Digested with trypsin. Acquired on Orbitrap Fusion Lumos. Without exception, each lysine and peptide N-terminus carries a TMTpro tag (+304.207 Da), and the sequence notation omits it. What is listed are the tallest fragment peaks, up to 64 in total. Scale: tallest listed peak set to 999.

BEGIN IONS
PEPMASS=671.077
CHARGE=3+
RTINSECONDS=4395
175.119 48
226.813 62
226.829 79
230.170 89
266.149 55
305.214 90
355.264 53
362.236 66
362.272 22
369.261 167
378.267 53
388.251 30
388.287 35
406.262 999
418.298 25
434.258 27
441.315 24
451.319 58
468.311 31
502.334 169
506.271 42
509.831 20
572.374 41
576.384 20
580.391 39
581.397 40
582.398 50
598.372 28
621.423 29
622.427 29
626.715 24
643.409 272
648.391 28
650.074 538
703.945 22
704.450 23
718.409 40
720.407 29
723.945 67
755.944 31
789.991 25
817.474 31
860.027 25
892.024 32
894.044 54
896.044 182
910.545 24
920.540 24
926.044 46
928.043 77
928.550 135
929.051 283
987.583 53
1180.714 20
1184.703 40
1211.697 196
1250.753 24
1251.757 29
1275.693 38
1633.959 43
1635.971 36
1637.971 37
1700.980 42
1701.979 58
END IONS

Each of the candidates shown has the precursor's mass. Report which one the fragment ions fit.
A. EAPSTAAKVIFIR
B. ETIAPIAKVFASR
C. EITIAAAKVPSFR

C. Matches (b and y ions) = 2 for A, 4 for B and 6 for C.

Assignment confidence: firm
Fragment annotation:
ion	m/z
a1	406.26
whole tag	305.21
y11-H2O²⁺	723.95
y1	175.12
y4	506.27
y9 13C	1251.76
b3	648.39
b1	434.26
b12-NH3²⁺	910.55
y9	1250.75
b8²⁺ 13C	704.45
b8²⁺	703.95